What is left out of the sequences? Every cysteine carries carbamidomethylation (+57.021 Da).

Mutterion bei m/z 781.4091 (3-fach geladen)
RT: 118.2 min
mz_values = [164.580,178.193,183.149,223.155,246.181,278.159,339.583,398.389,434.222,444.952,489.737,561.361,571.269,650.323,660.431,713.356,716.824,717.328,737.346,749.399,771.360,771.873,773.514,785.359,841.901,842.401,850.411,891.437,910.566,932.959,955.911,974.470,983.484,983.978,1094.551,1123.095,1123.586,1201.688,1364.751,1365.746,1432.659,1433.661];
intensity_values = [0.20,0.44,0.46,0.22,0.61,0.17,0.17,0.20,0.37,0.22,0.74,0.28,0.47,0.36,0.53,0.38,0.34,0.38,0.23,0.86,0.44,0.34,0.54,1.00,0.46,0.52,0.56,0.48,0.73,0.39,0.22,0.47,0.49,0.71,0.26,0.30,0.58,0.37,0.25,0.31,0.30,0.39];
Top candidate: PPIEEFHQYYQHIVTTLVK
Chance of being right: 0.99
Next best: none found
Error: -2.2 ppm | Intensity explained: 65% | Cleavages seen: 10 of 18 | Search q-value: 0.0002 | Observed mass: 2341.205 Da | Specificity: one end was not made by the enzyme | Residues the ladder does not order: P2-F6, Y10-Q11, T15-L17, V18-K19
Peak identities: y2 (246.181), b8(2+) (489.737), y5 (561.361), b9(2+) (571.269), y6 (660.431), b6 (713.356), b11(2+) (716.824), b11(2+) isotope (717.328), y7 (773.514), b12(2+) (785.359), b13(2+) (841.901), b13(2+) isotope (842.401), b7 (850.411), b14(2+) (891.437), y8 (910.566), b15-H2O(2+) (932.959), b16-H2O(2+) (983.484), b16-NH3(2+) (983.978), y18(2+) (1123.095), y10 (1201.688), y11 (1364.751), y11 isotope (1365.746), b11 (1432.659), b11 isotope (1433.661)

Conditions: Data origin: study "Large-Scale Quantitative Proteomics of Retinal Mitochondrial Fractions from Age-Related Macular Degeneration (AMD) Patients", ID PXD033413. Organism: Homo sapiens. Sample details: material: retinal pigment epithelium, organelle-enriched fraction; clinical group: early AMD (Minnesota Grading System stage 2). Digestion: trypsin. MS used: Orbitrap Fusion Lumos.